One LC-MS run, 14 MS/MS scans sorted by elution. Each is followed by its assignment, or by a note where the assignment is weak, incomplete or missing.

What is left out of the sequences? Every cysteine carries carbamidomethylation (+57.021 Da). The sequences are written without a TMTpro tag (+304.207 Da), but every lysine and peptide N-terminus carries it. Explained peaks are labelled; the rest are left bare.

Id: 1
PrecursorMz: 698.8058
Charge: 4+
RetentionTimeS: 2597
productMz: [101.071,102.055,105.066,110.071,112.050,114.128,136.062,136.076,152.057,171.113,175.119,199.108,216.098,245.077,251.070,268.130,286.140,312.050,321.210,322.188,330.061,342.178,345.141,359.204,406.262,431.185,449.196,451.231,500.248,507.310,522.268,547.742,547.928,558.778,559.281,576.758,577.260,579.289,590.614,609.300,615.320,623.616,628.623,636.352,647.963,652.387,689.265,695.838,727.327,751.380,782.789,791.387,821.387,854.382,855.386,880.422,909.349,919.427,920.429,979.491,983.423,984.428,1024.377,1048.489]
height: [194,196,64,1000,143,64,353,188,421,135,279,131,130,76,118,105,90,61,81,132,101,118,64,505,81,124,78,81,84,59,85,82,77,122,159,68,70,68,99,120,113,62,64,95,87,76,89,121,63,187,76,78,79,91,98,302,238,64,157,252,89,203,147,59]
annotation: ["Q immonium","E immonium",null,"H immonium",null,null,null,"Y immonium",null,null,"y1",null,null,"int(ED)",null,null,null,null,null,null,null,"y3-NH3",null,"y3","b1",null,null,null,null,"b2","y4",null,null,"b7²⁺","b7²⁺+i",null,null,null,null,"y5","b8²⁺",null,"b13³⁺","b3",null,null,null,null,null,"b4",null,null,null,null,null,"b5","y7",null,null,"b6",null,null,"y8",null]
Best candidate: TTEDEVHICHNQDGY[+79.9663]SYPSR - 90% or TTEDEVHICHNQDGYSY[+79.9663]PSR - 10%
The site of the modification is ambiguous.
Formula: C108[13C]7H172N31[15N]2O44PS | Matched intensity: 50% | Cleavages seen: 14 of 19 | Source protein: Low-density lipoprotein receptor (LDLR, P01130)

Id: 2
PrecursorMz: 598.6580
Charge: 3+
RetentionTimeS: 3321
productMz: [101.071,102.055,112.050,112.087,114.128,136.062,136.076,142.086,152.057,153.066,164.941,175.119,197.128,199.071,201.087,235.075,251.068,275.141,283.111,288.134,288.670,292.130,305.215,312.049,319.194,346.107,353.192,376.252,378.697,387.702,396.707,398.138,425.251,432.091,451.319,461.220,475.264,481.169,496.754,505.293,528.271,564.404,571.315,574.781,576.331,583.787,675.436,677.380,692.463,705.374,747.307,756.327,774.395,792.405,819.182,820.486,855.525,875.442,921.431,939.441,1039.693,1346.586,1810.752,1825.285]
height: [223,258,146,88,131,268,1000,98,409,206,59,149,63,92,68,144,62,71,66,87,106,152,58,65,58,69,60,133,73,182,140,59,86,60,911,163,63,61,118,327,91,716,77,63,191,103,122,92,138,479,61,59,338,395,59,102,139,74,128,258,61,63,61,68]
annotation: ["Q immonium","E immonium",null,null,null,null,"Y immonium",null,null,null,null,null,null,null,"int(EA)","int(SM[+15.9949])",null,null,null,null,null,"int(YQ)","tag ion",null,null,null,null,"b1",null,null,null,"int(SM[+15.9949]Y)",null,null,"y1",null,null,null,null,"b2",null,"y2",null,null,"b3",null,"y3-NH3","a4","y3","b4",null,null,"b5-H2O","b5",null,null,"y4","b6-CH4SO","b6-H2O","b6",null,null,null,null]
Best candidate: AEAESM[+15.9949]YQIK - 99%
Formula: C66[13C]14H130N14[15N]4O25S | Matched intensity: 61% | Cleavages seen: 9 of 9 | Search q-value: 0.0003 | Source protein: Keratin, type II cytoskeletal 8 (KRT8, P05787)

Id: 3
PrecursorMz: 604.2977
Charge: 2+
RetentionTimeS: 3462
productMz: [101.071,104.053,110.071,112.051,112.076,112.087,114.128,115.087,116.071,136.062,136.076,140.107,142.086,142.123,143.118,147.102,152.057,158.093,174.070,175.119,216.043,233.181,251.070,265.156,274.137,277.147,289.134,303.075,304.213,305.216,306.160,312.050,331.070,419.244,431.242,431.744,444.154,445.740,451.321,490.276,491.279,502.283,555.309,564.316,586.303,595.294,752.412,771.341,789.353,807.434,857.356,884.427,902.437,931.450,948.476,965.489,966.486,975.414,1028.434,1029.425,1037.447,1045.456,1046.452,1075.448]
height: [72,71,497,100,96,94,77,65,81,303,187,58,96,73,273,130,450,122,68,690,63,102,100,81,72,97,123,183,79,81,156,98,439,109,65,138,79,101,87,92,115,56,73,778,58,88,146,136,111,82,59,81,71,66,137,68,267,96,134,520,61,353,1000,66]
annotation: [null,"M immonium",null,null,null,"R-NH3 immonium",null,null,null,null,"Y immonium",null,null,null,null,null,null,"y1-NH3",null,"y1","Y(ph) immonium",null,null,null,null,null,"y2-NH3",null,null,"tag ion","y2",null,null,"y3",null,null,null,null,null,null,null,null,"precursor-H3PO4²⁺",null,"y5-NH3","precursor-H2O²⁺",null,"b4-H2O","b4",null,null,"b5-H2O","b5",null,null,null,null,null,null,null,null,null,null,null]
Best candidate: GY[+79.9663]PSLMR - 95%
Formula: C44[13C]7H84N11[15N]2O16PS | Matched intensity: 22% | Cleavages seen: 3 of 6 | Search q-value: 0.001 | Source protein: Tripartite motif-containing protein 29 (TRIM29, Q14134)

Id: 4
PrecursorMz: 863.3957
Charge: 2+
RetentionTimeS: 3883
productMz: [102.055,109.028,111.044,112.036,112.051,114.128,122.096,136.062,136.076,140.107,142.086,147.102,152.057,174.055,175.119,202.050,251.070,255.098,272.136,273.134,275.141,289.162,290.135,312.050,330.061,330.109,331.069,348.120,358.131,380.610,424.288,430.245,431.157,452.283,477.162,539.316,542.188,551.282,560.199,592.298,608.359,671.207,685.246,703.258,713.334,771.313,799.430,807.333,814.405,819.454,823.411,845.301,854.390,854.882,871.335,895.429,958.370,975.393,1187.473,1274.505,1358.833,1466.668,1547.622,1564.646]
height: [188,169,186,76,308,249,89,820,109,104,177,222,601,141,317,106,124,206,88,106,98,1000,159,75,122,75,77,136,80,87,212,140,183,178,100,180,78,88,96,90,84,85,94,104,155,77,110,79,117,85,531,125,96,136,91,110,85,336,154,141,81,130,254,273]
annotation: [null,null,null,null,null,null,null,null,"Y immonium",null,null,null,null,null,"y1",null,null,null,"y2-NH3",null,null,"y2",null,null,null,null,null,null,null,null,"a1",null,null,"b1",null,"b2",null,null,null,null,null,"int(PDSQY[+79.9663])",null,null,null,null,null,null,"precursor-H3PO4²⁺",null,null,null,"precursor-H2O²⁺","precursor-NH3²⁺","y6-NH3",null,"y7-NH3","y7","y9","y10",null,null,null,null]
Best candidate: FSPDSQY[+79.9663]IDNR - 99%
Formula: C66[13C]7H110N17[15N]2O27P | Matched intensity: 30% | Cleavages seen: 5 of 10 | Source protein: Partitioning defective 3 homolog (PARD3, Q8TEW0)

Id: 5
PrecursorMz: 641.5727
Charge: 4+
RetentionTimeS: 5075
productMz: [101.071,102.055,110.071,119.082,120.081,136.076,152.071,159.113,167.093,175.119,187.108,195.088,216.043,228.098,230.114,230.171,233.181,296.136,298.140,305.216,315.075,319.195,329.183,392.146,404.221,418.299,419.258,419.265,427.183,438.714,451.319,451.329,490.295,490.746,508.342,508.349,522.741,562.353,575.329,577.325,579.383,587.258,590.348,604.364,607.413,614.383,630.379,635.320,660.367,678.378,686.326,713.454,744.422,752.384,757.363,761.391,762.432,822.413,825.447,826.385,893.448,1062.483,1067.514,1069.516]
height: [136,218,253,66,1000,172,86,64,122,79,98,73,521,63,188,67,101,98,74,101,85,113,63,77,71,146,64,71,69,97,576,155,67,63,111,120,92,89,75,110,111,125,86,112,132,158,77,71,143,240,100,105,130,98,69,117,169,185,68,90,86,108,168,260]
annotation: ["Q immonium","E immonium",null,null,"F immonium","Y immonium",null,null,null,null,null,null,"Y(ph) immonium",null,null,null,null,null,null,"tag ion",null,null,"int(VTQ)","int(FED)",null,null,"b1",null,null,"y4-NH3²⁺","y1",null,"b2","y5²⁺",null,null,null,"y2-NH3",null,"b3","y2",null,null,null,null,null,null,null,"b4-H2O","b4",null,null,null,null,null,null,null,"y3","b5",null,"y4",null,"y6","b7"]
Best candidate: NASTFEDVTQVSSAY[+79.9663]QK - 99%
Formula: C96[13C]14H174N23[15N]4O40P | Matched intensity: 52% | Cleavages seen: 12 of 16 | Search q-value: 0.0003 | Source protein: Src substrate cortactin (CTTN, Q14247)

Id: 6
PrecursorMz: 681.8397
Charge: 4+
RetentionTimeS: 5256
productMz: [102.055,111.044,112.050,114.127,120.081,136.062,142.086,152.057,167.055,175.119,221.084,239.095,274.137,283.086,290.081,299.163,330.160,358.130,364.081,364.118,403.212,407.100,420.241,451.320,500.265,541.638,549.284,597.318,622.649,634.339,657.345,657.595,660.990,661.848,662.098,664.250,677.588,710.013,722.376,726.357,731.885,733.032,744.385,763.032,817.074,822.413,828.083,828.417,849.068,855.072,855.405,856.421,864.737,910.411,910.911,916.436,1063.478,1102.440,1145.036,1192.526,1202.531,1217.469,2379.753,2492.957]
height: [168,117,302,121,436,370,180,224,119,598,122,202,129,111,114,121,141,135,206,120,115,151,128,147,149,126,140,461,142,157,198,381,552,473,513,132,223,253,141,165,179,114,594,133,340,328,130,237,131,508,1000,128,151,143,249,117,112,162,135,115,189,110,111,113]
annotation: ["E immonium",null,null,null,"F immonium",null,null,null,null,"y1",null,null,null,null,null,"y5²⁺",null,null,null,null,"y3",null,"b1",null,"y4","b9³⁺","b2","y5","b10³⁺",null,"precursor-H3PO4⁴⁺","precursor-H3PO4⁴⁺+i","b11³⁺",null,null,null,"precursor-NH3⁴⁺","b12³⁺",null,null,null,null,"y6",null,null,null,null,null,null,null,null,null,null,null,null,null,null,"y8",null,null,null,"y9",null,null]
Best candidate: DEAGLREKDY[+79.9663]DFPPPMR - 99%
Formula: C105[13C]14H185N26[15N]4O38PS | Matched intensity: 35% | Cleavages seen: 10 of 16 | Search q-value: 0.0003 | Source protein: Enhancer of filamentation 1 (NEDD9, Q14511)

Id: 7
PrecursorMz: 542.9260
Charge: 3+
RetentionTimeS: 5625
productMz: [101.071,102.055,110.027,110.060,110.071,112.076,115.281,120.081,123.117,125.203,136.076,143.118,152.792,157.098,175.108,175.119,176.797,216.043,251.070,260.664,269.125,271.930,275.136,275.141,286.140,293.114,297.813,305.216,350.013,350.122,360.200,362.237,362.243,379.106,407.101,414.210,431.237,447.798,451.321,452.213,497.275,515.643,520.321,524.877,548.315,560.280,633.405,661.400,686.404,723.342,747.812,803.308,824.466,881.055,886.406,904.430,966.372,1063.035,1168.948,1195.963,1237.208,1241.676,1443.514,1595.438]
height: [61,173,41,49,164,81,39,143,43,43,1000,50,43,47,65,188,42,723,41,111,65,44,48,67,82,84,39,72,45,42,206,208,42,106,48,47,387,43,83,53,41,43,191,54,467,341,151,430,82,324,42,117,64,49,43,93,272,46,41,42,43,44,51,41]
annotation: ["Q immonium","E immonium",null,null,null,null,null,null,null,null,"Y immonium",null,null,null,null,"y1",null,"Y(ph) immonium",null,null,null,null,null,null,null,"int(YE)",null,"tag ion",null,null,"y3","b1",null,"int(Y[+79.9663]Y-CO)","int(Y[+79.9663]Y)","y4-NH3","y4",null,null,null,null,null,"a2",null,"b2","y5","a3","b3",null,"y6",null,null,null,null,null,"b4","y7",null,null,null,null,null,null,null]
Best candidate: GWLY[+79.9663]YEAGQR - 80% or GWLYY[+79.9663]EAGQR - 20%
The site of the modification is ambiguous.
Source protein: Plectin (PLEC, Q15149)

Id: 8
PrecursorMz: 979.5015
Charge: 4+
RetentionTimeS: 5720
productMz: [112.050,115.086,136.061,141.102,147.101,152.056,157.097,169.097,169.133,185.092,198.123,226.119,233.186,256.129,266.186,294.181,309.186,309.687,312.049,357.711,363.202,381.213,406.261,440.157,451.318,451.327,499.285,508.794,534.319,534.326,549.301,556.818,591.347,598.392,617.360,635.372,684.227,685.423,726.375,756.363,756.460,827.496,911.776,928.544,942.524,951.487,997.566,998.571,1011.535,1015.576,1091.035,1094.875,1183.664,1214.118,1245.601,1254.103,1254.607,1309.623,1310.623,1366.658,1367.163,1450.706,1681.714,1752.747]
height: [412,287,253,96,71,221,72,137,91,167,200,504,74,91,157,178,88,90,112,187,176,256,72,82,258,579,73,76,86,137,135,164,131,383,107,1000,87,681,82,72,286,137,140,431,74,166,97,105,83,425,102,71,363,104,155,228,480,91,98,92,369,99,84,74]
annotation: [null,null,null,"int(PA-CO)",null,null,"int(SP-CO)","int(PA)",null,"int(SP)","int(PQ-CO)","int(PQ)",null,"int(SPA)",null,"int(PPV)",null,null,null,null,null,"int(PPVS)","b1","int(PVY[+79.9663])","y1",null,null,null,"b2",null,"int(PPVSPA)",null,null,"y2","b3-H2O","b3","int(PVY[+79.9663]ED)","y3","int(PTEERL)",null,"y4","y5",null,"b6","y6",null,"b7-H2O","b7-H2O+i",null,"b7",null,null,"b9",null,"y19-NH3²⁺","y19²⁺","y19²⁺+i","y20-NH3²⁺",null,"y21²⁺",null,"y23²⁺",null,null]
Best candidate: TQTPPVSPAPQPTEERLPSSPVY[+79.9663]EDAASFK - 85%
Formula: C159[13C]14H271N38[15N]4O58P | Matched intensity: 62% | Cleavages seen: 13 of 29 | Source protein: Src substrate cortactin (CTTN, Q14247)

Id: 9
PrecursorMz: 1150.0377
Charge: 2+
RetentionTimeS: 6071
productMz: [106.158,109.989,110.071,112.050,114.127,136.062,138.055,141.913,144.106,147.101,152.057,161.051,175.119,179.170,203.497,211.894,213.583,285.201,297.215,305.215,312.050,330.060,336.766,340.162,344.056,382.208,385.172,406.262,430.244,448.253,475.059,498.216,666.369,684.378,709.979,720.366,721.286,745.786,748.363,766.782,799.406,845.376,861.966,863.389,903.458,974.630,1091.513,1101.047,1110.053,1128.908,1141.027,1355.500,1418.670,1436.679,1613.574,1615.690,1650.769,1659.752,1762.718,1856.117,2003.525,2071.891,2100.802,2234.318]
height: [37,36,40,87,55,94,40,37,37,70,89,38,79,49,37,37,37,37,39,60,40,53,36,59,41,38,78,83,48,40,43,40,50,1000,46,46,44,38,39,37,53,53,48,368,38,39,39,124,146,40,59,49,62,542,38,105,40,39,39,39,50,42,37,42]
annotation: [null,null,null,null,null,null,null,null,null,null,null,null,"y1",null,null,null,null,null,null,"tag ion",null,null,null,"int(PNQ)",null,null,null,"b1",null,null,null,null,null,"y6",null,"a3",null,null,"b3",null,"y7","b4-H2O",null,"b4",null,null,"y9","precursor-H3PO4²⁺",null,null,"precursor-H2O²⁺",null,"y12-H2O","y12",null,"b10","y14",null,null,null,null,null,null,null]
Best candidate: TY[+79.9663]VDPFTYEDPNQAVR - 99%
Formula: C94[13C]7H149N22[15N]2O35P | Matched intensity: 56% | Cleavages seen: 8 of 15 | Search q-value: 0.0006 | Source protein: Ephrin type-A receptor 4 (EPHA4, P54764)

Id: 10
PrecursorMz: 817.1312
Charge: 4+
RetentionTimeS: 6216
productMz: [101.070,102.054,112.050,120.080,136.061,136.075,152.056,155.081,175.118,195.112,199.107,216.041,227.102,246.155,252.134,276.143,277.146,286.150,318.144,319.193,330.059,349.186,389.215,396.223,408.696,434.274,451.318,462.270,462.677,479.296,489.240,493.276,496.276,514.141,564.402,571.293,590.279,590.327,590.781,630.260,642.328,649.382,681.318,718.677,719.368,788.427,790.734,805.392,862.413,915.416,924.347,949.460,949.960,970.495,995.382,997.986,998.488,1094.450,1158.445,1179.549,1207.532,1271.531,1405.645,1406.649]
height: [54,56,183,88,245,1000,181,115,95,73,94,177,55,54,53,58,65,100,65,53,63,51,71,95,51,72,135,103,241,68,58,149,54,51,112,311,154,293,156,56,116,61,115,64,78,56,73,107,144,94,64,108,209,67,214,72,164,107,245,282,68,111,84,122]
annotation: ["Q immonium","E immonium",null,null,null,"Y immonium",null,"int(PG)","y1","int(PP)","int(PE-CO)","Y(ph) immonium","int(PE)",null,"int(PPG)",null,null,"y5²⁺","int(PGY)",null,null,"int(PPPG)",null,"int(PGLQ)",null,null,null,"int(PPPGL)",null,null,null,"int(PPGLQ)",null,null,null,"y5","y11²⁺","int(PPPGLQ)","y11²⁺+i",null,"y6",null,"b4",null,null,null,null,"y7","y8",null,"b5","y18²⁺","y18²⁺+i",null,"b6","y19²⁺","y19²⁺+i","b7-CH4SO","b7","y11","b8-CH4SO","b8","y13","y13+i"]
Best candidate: GGM[+15.9949]DY[+79.9663]AYIPPPGLQPEPGYGYAPNQGR - 99%
Formula: C138[13C]7H211N34[15N]2O46PS | Matched intensity: 69% | Cleavages seen: 13 of 26 | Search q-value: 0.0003 | Source protein: Lipoma-preferred partner (LPP, Q93052)

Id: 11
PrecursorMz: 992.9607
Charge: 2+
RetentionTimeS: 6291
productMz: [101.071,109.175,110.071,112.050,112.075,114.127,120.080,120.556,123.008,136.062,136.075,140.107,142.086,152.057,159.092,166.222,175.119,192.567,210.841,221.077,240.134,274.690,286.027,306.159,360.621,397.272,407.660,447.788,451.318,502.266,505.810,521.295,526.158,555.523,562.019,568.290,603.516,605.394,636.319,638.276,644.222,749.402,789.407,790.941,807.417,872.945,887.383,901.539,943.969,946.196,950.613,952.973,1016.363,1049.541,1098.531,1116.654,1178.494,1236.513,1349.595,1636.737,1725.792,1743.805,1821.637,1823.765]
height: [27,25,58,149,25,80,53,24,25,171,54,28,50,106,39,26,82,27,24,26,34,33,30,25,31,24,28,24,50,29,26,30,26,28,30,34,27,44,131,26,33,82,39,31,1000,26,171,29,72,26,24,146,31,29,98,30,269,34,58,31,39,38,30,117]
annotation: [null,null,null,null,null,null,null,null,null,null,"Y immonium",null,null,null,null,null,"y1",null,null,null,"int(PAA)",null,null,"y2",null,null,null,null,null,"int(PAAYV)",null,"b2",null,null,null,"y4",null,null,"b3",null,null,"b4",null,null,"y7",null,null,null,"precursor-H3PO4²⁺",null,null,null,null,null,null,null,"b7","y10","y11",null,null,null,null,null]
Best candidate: SEDIY[+79.9663]ADPAAYVMR - 99%
Formula: C78[13C]7H131N18[15N]2O30PS | Matched intensity: 45% | Cleavages seen: 7 of 13 | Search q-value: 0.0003 | Source protein: Pleckstrin homology domain-containing family A member 6 (PLEKHA6, Q9Y2H5)

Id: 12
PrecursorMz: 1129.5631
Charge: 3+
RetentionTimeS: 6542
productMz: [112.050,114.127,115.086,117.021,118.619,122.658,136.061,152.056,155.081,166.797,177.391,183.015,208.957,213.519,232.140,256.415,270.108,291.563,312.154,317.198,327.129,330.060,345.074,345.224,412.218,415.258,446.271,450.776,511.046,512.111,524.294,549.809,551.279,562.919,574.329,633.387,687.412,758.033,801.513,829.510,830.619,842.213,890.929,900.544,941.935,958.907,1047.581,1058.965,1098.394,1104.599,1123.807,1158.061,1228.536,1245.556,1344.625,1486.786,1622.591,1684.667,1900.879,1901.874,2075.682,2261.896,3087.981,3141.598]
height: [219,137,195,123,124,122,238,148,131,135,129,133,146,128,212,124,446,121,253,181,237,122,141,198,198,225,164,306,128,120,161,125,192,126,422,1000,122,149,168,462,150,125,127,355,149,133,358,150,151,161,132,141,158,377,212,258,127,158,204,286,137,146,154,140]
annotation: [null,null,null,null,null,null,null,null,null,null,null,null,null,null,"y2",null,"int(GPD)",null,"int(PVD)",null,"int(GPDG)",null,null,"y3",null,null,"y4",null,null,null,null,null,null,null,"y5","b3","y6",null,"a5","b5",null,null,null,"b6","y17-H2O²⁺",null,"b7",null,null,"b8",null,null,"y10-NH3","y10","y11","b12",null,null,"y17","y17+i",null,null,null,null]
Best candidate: TVQPVAM[+15.9949]GPDGLPVDASSVSNNY[+79.9663]IQTLGR - 90%
Formula: C136[13C]7H234N37[15N]2O51PS | Matched intensity: 49% | Cleavages seen: 13 of 28 | Source protein: Catenin delta-1 (CTNND1, O60716)

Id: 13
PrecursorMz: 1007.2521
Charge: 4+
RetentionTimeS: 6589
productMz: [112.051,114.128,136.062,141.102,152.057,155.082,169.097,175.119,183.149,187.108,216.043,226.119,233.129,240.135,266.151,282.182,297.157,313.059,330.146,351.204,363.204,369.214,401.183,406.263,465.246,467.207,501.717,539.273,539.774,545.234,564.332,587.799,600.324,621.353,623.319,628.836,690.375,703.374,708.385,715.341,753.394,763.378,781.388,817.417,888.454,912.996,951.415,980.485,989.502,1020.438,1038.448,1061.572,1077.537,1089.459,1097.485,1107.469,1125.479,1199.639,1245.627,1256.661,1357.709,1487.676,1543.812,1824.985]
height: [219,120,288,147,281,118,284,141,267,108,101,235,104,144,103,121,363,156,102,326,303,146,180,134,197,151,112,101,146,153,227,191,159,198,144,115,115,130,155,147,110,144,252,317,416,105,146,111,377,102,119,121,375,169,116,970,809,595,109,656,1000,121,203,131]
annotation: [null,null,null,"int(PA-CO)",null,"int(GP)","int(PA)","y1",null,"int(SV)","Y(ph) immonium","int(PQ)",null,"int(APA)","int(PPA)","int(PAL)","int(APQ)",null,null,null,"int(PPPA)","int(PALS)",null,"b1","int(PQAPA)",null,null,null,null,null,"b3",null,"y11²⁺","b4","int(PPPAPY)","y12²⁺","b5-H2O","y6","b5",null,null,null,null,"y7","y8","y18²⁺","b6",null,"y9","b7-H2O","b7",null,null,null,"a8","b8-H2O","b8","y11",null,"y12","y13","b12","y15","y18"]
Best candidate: TSAGSY[+79.9663]SSPPPAPYSAPQAPALSVTGPITANSEQIAR - 99%
Formula: C167[13C]7H275N44[15N]2O61P | Matched intensity: 69% | Cleavages seen: 18 of 36 | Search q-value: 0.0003 | Source protein: TOM1-like protein 2 (TOM1L2, Q6ZVM7)

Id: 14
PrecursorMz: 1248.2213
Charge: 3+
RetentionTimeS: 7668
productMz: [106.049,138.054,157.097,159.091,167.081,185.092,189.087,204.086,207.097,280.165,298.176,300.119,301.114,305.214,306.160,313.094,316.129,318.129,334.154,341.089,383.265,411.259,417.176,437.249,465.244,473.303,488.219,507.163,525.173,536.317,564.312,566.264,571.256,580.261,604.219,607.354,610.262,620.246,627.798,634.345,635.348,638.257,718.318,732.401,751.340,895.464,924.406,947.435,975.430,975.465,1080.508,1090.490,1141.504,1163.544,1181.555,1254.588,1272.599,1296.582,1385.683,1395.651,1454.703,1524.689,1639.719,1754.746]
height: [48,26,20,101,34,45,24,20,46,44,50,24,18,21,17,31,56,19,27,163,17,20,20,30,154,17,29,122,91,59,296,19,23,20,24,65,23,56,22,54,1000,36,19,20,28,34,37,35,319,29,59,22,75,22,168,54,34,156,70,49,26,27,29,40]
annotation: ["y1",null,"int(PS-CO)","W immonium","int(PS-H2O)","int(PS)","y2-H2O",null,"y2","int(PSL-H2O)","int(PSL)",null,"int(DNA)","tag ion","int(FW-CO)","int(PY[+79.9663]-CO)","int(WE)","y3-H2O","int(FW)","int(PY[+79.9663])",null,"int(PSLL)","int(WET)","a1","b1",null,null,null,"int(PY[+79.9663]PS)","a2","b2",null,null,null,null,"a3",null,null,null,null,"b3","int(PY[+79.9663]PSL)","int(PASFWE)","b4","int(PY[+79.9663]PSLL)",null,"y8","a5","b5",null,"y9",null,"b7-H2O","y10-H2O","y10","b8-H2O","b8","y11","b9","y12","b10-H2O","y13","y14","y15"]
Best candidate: CVAPY[+79.9663]PSLLSSEDNADDEVDTRPASFWETS - 99%
Formula: C152[13C]7H238N37[15N]2O61PS | Matched intensity: 87% | Cleavages seen: 17 of 29 | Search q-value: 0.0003 | Source protein: Hepatocyte growth factor receptor (MET, P08581)

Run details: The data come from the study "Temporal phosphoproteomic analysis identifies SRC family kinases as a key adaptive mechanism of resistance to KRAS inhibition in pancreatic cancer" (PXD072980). Sampled organism(s): Homo sapiens. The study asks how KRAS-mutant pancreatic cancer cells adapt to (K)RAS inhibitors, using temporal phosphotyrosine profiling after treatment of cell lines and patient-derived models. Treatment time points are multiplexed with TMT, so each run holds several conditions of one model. Conditions of this sample: material: pancreatic cancer cells. The sample was digested using trypsin. MS2 spectra: HCD, acquired on Orbitrap Exploris 480.